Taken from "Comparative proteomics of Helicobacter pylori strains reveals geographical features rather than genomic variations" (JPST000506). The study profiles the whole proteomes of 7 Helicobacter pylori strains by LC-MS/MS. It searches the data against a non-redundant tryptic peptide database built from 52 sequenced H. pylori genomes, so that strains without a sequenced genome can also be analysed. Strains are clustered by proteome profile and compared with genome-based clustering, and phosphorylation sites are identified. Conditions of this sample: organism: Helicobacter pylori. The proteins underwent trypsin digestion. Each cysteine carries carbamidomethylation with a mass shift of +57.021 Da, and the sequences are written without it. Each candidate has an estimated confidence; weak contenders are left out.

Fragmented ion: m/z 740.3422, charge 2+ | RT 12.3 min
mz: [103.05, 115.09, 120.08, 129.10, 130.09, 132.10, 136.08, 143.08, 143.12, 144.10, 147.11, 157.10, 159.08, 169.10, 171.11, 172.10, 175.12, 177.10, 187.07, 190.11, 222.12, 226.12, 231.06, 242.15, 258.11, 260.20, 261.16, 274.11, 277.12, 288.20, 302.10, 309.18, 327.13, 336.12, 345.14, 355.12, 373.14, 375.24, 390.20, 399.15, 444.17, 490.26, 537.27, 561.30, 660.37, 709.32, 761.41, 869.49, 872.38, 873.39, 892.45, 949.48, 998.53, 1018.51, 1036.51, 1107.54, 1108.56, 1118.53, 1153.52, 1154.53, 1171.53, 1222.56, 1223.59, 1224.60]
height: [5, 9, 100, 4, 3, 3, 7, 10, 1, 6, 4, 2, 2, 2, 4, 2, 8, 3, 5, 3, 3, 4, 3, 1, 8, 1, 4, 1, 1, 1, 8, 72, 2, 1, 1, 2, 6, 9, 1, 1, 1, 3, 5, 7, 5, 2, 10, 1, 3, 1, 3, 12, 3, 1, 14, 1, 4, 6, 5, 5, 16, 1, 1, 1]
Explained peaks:
mz,ion
115.09,a2
143.08,b2
175.12,y1
258.11,b3
274.11,int(DAS)
288.20,y2
302.10,int(ADD)
345.14,a4
355.12,b4-H2O
373.14,b4
375.24,y3
444.17,b5
490.26,y4
561.30,y5
660.37,y6
761.41,y7
892.45,y8
949.48,y9
1018.51,y10-H2O
1036.51,y10
1107.54,y11
1222.56,y12
Proposed peptide: AADDASGMTVADSLR
Assignment confidence: 0.99
Next best: n/a
Formula: C58H98N18O25S; Explained intensity: 29%; Bonds covered: 13 of 14; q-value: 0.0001; From protein: Flagellin A (flaA, P0A0S1); Protein positions: 41-55; Protein's organism: Helicobacter pylori; Neutral mass: 1478.670 Da; Residues the ladder does not order: none